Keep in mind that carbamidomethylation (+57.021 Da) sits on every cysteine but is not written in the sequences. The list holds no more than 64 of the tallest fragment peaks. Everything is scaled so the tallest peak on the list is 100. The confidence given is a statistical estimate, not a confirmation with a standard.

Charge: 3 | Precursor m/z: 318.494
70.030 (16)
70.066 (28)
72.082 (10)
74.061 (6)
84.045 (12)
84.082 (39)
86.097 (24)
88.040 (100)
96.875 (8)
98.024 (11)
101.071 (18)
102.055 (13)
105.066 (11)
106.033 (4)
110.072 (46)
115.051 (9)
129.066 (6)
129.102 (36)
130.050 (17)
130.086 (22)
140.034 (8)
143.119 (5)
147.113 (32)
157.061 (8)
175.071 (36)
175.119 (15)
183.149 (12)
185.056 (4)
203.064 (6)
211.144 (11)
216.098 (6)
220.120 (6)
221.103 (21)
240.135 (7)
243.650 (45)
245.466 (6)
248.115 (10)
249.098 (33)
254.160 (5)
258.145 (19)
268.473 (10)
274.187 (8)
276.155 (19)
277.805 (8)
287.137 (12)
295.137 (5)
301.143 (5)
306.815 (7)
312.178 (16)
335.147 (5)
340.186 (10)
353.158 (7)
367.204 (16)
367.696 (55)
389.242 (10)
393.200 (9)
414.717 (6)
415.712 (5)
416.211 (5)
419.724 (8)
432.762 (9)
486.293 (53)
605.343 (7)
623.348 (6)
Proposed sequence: DSQHPIEK 0.99
Calculated mass: 952.4614 Da
Explained intensity: 71%
Backbone bonds with an ion: 7 of 7
Measured neutral mass: 952.460 Da
Order not fixed by the main ion series: none
Explained peaks: immonium P 70.066; y1^2 74.061; immonium E-H2O 84.045; immonium K-NH3 84.082; immonium L/I 86.097; a1 88.040; immonium Q 101.071; immonium E 102.055; immonium H 110.072; y1-H2O 129.102; y1-NH3 130.086; y1 147.113; a2 175.071; int. PI-CO 183.149; b2-H2O 185.056; b2 203.064; int. PI 211.144; int. SQ 216.098; y4^2 243.650; y2-H2O 258.145; y2 276.155; y5^2 312.178; int. SQH-H2O 335.147; int. PIE 340.186; int. SQH 353.158; y6-H2O^2 367.204; y6-NH3^2 367.696; y3 389.242; y7^2 419.724; y4 486.293; y5-H2O 605.343; y5 623.348

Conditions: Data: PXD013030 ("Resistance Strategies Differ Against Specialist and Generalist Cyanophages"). The peptides result from digestion with trypsin. Instrument used: Q Exactive. Fragmentation used: HCD.